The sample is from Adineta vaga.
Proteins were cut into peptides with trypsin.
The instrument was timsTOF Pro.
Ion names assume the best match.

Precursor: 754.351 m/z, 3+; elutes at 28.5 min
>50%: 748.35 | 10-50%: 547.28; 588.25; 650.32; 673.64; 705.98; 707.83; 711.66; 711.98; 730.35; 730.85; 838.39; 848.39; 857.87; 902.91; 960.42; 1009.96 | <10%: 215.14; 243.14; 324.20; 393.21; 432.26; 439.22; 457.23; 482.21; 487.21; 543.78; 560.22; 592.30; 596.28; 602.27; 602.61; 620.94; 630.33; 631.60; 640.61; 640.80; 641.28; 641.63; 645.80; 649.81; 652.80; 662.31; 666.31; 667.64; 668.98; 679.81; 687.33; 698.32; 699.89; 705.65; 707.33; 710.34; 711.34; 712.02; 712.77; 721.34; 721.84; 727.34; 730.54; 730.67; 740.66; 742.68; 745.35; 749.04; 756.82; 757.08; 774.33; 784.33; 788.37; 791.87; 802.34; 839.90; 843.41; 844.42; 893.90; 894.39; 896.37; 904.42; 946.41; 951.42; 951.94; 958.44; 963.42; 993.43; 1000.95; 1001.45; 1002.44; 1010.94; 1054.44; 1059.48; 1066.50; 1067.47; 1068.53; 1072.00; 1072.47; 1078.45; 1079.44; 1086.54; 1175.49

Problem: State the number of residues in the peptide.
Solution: The peptide has 18 residues.

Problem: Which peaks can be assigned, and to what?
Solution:
y3 432.26
y4 547.28
y5 662.31
y6 848.39
y7 963.42
y7(2+) 482.21
y8 1078.45
y9 1175.49
y9(2+) 588.25
y11(2+) 730.35
y13(2+) 838.39
y14(2+) 902.91
y15(2+) 960.42
y16(2+) 1009.96
y16(3+) 673.64
y17(2+) 1066.50
y17(3+) 711.34
b2 243.14
b4 457.23
b6 687.33
b7 802.34
b8 958.44
b9 1086.54
b9(2+) 543.78
b10(2+) 592.30
b11(2+) 649.81
b12(2+) 707.33
b14(2+) 857.87
b16(2+) 993.43
y11-H2O(2+) 721.34
y11-NH3(2+) 721.84
y14-H2O(2+) 893.90
y14-NH3(2+) 894.39
y15-H2O(2+) 951.42
y16-H2O(2+) 1000.95
y16-NH3(2+) 1001.45
b3-H2O 324.20
b4-H2O 439.22
b7-H2O 784.33
b9-H2O 1068.53
b11-H2O(2+) 640.80
b12-H2O(2+) 698.32
b13-NH3(2+) 791.87
a2 215.14
precursor-H2O(3+) 748.35

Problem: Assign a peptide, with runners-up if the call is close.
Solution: EIVDETDRKPDDWDDREK
Estimated confidence: 0.99
Alternative assignments: none in contention